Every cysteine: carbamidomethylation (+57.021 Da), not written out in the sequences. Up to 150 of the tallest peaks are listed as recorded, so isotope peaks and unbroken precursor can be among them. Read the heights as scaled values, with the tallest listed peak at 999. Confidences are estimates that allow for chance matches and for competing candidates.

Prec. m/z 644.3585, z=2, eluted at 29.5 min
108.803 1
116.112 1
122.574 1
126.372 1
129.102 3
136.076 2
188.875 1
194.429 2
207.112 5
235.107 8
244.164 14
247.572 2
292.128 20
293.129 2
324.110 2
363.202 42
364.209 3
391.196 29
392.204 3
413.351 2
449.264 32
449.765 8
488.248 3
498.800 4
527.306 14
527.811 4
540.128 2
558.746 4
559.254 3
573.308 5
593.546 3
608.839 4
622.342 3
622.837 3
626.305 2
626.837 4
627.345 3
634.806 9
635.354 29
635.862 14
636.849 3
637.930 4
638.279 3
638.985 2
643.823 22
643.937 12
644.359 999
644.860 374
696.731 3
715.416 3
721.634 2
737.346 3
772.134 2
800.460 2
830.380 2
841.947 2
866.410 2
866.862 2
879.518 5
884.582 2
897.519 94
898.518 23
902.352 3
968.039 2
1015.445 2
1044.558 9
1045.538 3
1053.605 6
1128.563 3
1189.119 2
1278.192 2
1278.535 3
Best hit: AYGVPVKPMTPK - 99%
Modifications: none; Elemental formula: C60H98N14O15S; Calculated mass: 1286.7057 Da; Mass error: -2.5 ppm; Bond coverage: 7 of 11; Neutral mass: 1286.702 Da; Stretches of unproven order: V6-K7, P8-T10, P11-K12
Peaks accounted for:
- y2, 244.16
- y5, 573.31
- y7, 800.46
- y8, 897.52
- y8++, 449.26
- y9++, 498.80
- y10, 1053.61
- y10++, 527.31
- y11++, 608.84
- b2, 235.11
- b3, 292.13
- b4, 391.20
- b5, 488.25
- b7, 715.42
- b10, 1044.56
- y1-H2O, 129.10
- y8-H2O, 879.52
- a2, 207.11
- a4, 363.20
- parent-H2O++, 635.35
- parent++, 644.36
- Y immonium, 136.08
- b3 isotope, 293.13
- y8++ isotope, 449.77
- y10++ isotope, 527.81
- parent++ isotope, 644.86
- y8 isotope, 898.52

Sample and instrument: Sample conditions: run type: standard. Precursors were fragmented using HCD. Source: synthetic peptides.